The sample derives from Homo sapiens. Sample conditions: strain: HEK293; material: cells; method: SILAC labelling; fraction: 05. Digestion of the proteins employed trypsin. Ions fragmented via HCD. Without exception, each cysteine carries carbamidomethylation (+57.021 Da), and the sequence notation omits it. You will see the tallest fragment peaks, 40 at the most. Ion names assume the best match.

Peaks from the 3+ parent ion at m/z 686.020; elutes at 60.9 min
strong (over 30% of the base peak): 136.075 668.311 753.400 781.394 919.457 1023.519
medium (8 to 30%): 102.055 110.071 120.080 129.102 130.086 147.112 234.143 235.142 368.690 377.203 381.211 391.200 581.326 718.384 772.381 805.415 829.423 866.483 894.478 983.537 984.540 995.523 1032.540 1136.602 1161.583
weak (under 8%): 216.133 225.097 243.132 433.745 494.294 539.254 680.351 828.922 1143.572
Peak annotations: 147.112 y1 +K | 234.143 y2 +S | 381.211 y3 +F | 494.294 y4 +L | 581.326 y5 +S | 718.384 y6 +H | 805.415 y7 +S | 919.457 y8 +N | 1032.540 y9 +I | 1161.583 y10 +E | 668.311 b5 | 781.394 b6 +L | 391.200 b6^2+ | 894.478 b7 +I | 1023.519 b8 +E | 1136.602 b9 +I | 129.102 y1-H2O | 130.086 y1-NH3 | 216.133 y2-H2O | 1143.572 y10-H2O | 772.381 b13-H2O^2+ | 828.922 b14-H2O^2+ | 753.400 a6 | 866.483 a7 | 995.523 a8 | 225.097 internal SH | 243.132 internal IE | 102.055 imm. E | 110.071 imm. H | 120.080 imm. F | 136.075 imm. Y | 829.423 b14-H2O^2+ iso1
Putative IDs:
#1 YRYGQLIEINSHSLFSK picked at isotope +1 - 0.90
Molecular formula: C94H143N25O27
Theoretical neutral mass: 2054.0585 Da
Matched intensity: 89%
Bond coverage: 12 of 16
Neutral mass: 2055.038 Da (M+1 peak)
Order not shown by the fragments: Y1-Q5